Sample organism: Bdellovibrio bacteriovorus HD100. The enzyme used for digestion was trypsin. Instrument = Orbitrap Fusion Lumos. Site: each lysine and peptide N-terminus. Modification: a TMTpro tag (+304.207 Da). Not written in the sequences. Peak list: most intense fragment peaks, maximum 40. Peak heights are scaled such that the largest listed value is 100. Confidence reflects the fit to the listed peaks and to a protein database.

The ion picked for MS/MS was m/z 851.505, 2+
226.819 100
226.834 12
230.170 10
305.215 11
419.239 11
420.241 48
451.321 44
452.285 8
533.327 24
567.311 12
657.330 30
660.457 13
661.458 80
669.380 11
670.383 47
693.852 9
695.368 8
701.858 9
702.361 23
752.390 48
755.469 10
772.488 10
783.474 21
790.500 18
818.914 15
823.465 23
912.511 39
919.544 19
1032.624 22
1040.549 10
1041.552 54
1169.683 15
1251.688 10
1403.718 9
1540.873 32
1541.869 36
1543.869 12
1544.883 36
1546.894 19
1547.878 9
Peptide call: DIHLEEPIK
Confidence in the match: confident
PTMs: only the fixed ones | Calculated monoisotopic mass: 1700.9958 Da | Intensity explained: 48% | Bonds covered: 7 of 8 | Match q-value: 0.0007 | Protein's organism: Bdellovibrio bacteriovorus | Measured neutral mass: 1700.995 Da | Residues whose order the peaks leave open: P7-I8
Annotated peaks:
y1	451.321
y3	661.458
y4	790.500
y5	919.544
y6	1032.624
y7	1169.683
b1	420.241
b2	533.327
b3	670.383
b4	783.474
b5	912.511
b6	1041.552
b8	1251.688
y4-H2O	772.488
a4	755.469
intact tag	305.215